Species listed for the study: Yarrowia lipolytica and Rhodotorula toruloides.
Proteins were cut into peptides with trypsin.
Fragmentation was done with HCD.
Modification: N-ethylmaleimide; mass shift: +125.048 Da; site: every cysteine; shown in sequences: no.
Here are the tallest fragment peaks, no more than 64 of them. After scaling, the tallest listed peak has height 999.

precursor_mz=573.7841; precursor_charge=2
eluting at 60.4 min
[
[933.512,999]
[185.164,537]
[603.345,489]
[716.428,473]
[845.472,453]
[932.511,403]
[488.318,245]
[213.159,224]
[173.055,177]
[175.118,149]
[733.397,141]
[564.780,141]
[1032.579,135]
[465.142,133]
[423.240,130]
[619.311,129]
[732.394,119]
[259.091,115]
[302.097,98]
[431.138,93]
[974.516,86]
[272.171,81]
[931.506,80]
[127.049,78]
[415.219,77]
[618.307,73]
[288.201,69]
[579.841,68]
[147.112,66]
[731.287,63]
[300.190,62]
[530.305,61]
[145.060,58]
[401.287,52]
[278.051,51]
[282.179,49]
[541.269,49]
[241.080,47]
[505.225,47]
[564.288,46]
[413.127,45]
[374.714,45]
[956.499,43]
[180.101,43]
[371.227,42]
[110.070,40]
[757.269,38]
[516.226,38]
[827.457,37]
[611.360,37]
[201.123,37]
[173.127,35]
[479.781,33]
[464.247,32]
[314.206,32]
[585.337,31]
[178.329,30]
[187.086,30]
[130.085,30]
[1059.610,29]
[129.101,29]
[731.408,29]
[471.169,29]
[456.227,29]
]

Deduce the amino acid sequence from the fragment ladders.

Precursor m/z 573.7841 at 2+ works out to 1145.554 Da neutral mass.

y ions: C-terminus first, starting mass water plus a proton (19.018):
y1 175.118: +156.100 = R
y2 288.201: +113.083 = L/I
y3 401.287: +113.086 = L/I
y4 488.318: +87.031 = S
y5 603.345: +115.027 = D
y6 716.428: +113.083 = L/I
y7 845.472: +129.044 = E
y8 974.516: +129.044 = E
From the final y ion to the whole peptide (MH+): 172.04 = a gap that may be D + G (this step gives no order)

b ions, from the N-terminus, starting at a proton (1.007):
b2 173.055: +172.048 = a gap that may be D + G (this step gives no order)
b3 302.097: +129.042 = E
b4 431.138: +129.041 = E

From these steps alone: <gap 172.048>EELDSLLR. I and L are not distinguished.

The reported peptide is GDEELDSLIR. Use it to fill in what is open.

172.048: GD, 172.048 by calculation
The peptide's calculated mass is 1145.556 Da.

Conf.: 99%
What each peak is: a2 (145.060), b2 (173.055), y1 (175.118), y2 (288.201), b3 (302.097), SLI internal (314.206), y3 (401.287), b4-H2O (413.127), y7++ (423.240), b4 (431.138), y4 (488.318), precursor-H2O++ (564.780), y5-H2O (585.337), y5 (603.345), y6 (716.428), y7-H2O (827.457), y7 (845.472), y8-H2O (956.499), y8 (974.516)
Likely co-fragmented peptide: IVSLILNDEK (2+, m/z 572.33): y1 (147.112), b2 (213.159), b3 (300.190), y4 (505.225), y5 (618.307), y8 (931.506)